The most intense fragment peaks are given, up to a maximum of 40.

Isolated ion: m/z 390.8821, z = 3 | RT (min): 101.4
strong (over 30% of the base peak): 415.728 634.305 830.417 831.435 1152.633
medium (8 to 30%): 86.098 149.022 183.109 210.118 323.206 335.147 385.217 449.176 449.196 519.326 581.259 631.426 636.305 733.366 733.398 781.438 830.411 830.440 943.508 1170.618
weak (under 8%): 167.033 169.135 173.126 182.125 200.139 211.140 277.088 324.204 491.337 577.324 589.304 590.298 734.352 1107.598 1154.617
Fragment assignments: 86.098 -> L/I immonium, 200.139 -> a2, 323.206 -> b3-H2O, 335.147 -> y2, 385.217 -> p-NH3³⁺, 449.196 -> y3, 519.326 -> b5-H2O, 634.305 -> y4, 733.366 -> y5, 830.440 -> y6, 943.508 -> y7
First choice: QVLPVK[Carbamidomethyl]NC[Carbamidomethyl]R
P(correct): 0.90
Competing matches: none in contention
Mods: carbamidomethylation on K6 and carbamidomethylation on C8 | Formula: C49H87N17O14S | Calculated monoisotopic mass: 1169.6339 Da | Error: -8.1 ppm | Backbone bonds with an ion: 6 of 8 | From protein: Urease subunit beta (ureB, P69996) | Position in protein: 512-520 | Observed mass: 1169.624 Da

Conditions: Conditions of this sample: organism: Helicobacter pylori. Protease for the digest: trypsin.